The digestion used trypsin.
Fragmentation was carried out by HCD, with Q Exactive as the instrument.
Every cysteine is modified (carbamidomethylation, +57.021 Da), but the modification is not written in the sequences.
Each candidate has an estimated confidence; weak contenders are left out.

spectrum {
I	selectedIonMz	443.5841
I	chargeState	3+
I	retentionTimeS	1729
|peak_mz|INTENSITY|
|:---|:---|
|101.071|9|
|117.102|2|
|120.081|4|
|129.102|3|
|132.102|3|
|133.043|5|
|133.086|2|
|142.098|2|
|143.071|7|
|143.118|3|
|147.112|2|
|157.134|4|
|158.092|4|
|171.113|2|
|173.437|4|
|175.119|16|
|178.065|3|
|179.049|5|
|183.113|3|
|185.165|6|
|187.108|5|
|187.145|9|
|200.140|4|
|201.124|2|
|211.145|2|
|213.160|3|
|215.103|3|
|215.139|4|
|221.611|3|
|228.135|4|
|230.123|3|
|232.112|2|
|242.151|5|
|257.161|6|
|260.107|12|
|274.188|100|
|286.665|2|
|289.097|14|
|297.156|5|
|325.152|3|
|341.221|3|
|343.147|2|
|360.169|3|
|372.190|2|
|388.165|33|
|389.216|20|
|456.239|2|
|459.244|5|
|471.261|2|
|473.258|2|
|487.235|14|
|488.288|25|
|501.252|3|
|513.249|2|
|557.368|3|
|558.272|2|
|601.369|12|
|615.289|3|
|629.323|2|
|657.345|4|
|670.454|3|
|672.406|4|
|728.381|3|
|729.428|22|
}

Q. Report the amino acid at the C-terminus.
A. Residue: arginine (R).

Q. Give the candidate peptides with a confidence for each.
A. VCQVIGAIVDVR (very high)

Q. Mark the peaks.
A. {"175.12": "y1", "274.19": "y2", "389.22": "y3", "488.29": "y4", "601.37": "y5", "672.41": "y6", "729.43": "y7", "260.11": "b2", "388.17": "b3", "487.24": "b4", "657.35": "b6", "728.38": "b7", "158.09": "y1-NH3", "257.16": "y2-NH3", "372.19": "y3-NH3", "471.26": "y4-NH3", "232.11": "a2", "360.17": "a3", "143.12": "internal IG-CO", "171.11": "internal IG", "185.17": "internal VI-CO", "187.11": "internal VD-CO", "200.14": "internal QV-CO", "213.16": "internal VI", "215.10": "internal VD", "228.14": "internal QV", "242.15": "internal IGA", "289.10": "internal CQ", "341.22": "internal QVI", "501.25": "internal CQVI", "101.07": "imm(Q)", "133.04": "imm(C(cam))"}

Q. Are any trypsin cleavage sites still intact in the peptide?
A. Zero.

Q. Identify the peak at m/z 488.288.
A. The identity of the m/z 488.288 peak is y4: the last 4 residues (VDVR), charge 1+.

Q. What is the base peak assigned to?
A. m/z 274.188 is assigned as y2, that is, the last 2 residues (VR), charge 1+.

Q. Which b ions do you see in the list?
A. b2, b3, b4, b6 and b7.